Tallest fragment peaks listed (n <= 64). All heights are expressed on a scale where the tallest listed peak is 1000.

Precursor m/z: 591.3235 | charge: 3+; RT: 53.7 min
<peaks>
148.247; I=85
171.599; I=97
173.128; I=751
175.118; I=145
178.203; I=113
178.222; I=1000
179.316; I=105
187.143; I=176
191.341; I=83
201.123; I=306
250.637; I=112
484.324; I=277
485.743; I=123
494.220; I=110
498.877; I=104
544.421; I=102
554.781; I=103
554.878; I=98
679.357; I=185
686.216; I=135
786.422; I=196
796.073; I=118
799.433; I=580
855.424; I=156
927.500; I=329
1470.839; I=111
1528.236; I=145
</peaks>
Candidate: TVTLSTK[+114.0429]QGEEPLVR [90%]
Observed mass: 1770.949 Da
Residues the ladder does not order: T1-V2, T3-L4, S5-K7, G9-E11, P12-V14
Assignments:
175.118  y1+
484.324  y4+
799.433  y7+
927.500  y8+
679.357  y11++
786.422  y13++
201.123  b2+
173.128  a2+

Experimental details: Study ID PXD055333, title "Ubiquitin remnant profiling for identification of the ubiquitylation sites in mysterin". This sample is of Homo sapiens origin. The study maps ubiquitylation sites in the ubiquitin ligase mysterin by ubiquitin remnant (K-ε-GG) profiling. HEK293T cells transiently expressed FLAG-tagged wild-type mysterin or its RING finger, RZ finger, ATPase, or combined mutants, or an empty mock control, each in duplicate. Sample details: strain: HEK293T; material: cells; genotype: mysterin RZ finger mutant (H4509A) overexpression; extract: K-ε-GG ubiquitin remnant peptide enrichment. Digestion was done with trypsin. Spectra from Orbitrap Fusion Lumos, fragmentation method HCD.